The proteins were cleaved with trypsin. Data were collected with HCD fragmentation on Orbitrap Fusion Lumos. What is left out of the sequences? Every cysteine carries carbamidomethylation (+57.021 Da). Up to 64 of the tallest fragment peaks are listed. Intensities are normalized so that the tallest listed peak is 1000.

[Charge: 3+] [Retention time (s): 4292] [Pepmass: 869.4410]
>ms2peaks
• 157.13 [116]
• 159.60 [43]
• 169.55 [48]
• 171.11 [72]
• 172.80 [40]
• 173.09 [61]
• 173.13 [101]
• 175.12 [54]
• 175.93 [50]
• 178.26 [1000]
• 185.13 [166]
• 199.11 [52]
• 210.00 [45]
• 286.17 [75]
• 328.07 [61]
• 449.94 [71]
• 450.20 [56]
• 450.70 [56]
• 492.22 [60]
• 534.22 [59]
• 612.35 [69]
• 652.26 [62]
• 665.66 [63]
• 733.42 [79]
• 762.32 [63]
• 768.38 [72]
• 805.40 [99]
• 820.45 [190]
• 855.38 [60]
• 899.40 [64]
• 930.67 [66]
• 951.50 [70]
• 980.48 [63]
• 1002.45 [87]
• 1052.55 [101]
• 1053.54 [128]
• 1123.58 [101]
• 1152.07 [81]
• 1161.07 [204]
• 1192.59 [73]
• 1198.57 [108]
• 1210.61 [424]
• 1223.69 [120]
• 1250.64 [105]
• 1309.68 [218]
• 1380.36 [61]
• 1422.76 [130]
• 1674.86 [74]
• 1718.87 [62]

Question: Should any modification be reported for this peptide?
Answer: Yep: deamidation on N10.

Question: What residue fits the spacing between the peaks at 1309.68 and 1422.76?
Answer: Here the gap is 113.08, a match for leucine or isoleucine (L/I) with its residue mass of 113.08.

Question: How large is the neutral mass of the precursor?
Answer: 2605.301 Da, i.e. (m/z − 1.00728) × 3.

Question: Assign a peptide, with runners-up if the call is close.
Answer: LATPTYGDLN[Deamidated]HLVSATMSGVTTSLR
Reliability: 0.90

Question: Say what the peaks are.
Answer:
175.12 → y1
733.42 → y7
820.45 → y8
951.50 → y9
1052.55 → y10
1123.58 → y11
1210.61 → y12
1309.68 → y13
1422.76 → y14
1674.86 → y16
980.48 → y19²⁺
1161.07 → y22²⁺
185.13 → b2
286.17 → b3
1192.59 → y12-H2O
1152.07 → y22-H2O²⁺
157.13 → a2
171.11 → int. TP-CO
173.09 → int. AT
199.11 → int. TP
534.22 → int. PTYGD

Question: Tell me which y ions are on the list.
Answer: y1, y7, y8, y9, y10, y11, y12, y13, y14, y16, y19 and y22.

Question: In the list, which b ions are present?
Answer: b2 and b3.

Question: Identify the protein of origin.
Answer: Melanocyte-stimulating hormone receptor (A0A2K6EE35, Papio anubis), residues 532 to 556 (other genes whose proteins hold it: 1).

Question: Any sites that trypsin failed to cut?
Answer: Zero missed sites.